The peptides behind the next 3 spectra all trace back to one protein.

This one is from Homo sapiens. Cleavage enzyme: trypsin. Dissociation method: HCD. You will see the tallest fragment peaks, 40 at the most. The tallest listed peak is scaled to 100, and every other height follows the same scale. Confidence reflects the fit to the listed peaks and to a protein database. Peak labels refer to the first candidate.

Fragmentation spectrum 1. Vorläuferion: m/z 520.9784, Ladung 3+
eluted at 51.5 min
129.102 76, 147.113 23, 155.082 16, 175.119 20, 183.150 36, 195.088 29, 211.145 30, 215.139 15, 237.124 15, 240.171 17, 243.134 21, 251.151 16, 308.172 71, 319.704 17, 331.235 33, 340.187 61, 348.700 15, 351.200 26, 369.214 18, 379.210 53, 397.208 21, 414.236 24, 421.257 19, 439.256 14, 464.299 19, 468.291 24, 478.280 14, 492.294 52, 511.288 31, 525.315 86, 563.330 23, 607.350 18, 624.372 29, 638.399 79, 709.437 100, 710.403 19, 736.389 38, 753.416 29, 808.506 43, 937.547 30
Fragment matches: 147.113 = y1, 331.235 = y3, 468.291 = y4, 525.315 = y5, 638.399 = y6, 319.704 = y6++, 709.437 = y7, 808.506 = y8, 937.547 = y9, 414.236 = b3, 511.288 = b4, 624.372 = b5, 753.416 = b6, 129.102 = y1-H2O, 397.208 = b3-NH3, 607.350 = b5-NH3, 736.389 = b6-NH3, 183.150 = int. PL-CO, 195.088 = int. GH, 211.145 = int. PL, 215.139 = int. IE-CO, 243.134 = int. IE, 251.151 = int. HL, 308.172 = int. LGH, 340.187 = int. IEP, 379.210 = int. ALGH, 421.257 = int. LGHL, 439.256 = int. PLEV
Proposed peptides: {"(carb)-KIEPLEVALGHLAK": 0.99}

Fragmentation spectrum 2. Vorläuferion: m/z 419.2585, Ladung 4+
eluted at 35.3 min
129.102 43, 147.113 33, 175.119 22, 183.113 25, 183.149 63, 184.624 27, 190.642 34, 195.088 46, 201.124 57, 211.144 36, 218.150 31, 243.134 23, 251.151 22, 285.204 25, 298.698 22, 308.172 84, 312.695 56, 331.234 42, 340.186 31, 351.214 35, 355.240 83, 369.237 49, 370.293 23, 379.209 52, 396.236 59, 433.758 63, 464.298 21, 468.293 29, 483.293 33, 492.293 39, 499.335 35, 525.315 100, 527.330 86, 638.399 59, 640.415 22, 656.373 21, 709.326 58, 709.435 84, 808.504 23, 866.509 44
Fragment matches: 147.113 = y1, 218.150 = y2, 331.234 = y3, 468.293 = y4, 525.315 = y5, 638.399 = y6, 709.435 = y7, 808.504 = y8, 285.204 = b2, 527.330 = b4, 312.695 = b5++, 369.237 = b6++, 866.509 = b7, 433.758 = b7++, 483.293 = b8++, 129.102 = y1-H2O, 201.124 = y2-NH3, 190.642 = b3-H2O++, 370.293 = a3, 499.335 = a4, 183.149 = int. PL-CO, 195.088 = int. GH, 211.144 = int. PL, 243.134 = int. IE, 251.151 = int. HL, 308.172 = int. LGH, 340.186 = int. IEP, 379.209 = int. ALGH
Proposed peptides: {"RKIEPLEVALGHLAK": 0.99}

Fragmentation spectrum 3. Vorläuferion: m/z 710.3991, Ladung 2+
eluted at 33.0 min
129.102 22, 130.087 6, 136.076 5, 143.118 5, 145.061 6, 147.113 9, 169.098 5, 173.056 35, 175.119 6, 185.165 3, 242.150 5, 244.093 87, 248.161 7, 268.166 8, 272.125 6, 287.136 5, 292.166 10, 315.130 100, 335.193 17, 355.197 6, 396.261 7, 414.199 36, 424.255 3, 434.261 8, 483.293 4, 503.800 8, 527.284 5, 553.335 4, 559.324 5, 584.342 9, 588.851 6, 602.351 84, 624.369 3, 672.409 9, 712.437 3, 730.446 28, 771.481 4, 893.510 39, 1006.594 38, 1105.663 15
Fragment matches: 147.113 = y1, 248.161 = y2, 335.193 = y3, 434.261 = y4, 602.351 = y6, 730.446 = y7, 893.510 = y8, 1006.594 = y9, 503.800 = y9++, 1105.663 = y10, 553.335 = y10++, 588.851 = y11++, 624.369 = y12++, 173.056 = b1, 244.093 = b2, 315.130 = b3, 414.199 = b4, 527.284 = b5, 129.102 = y1-H2O, 130.087 = y1-NH3, 584.342 = y6-H2O, 712.437 = y7-H2O, 145.061 = a1, 287.136 = a3, 169.098 = int. PA, 242.150 = int. AAV, 268.166 = int. PAV, 292.166 = int. YK, 355.197 = int. PAVS, 396.261 = int. KPAV, 136.076 = imm(Y)
Proposed peptides: {"(carb)-EAAVLYKPAVSTK": 0.99}

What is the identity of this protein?
Titin (TTN, Q8WZ42).